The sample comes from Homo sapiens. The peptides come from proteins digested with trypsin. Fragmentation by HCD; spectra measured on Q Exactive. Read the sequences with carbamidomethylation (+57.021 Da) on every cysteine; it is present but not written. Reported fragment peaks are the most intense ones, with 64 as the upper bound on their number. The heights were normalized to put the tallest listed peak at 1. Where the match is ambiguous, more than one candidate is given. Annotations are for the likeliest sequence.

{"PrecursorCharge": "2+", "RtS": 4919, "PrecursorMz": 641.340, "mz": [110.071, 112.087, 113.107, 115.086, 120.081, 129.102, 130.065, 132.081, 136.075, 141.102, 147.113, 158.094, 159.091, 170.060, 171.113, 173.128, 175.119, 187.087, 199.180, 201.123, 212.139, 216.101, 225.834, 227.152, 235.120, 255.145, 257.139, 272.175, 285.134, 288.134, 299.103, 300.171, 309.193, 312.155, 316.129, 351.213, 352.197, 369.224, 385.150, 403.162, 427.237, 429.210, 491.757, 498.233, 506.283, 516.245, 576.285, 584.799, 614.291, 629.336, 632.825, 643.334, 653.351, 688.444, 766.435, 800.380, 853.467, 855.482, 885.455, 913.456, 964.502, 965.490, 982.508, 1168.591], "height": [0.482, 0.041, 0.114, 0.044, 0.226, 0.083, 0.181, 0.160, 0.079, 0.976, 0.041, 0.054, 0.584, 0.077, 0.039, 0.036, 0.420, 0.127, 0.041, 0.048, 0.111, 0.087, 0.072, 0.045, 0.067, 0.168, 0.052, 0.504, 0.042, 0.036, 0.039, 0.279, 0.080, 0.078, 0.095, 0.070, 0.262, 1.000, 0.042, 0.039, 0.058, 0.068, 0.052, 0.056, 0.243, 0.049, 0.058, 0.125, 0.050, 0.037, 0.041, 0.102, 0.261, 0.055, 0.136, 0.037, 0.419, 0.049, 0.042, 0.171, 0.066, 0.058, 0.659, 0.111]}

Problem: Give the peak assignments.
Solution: y1+ +R (175.119), y2+ +P (272.175), y3+ +P (369.224), y4+ +H (506.283), y5+ +F (653.351), y6+ +L (766.435), y7+ +S (853.467), y7++ (427.237), y8+ +E (982.508), y8++ (491.757), y9+ +W (1168.591), y9++ (584.799), b2+ +IW (300.171), b3+ +E (429.210), b4+ +S (516.245), b7+ +LFH (913.456), y1-NH3+ (158.094), y2-NH3+ (255.145), y3-H2O+ (351.213), y3-NH3+ (352.197), y8-H2O+ (964.502), y8-NH3+ (965.490), y9-NH3++ (576.285), b4-H2O+ (498.233), a7+ (885.455), prec-NH3++ (632.825), int(SL-CO) (173.128), int(SL) (201.123), int(HP) (235.120), int(FH-CO) (257.139), int(FH) (285.134), int(WE-CO) (288.134), int(WE) (316.129), int(WES-H2O) (385.150), int(WES) (403.162), H immonium (110.071), R-NH3 immonium (112.087), F immonium (120.081), W immonium (159.091)

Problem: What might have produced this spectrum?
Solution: IWESLFHPPR
Confidence in the match: 0.99

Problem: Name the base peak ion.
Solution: The signal at m/z 369.224 is annotated y3+: the last 3 residues (PPR), charge 1+.

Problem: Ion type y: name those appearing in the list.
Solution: y1, y2, y3, y4, y5, y6, y7, y8 and y9.

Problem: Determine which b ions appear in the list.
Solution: b2, b3, b4 and b7.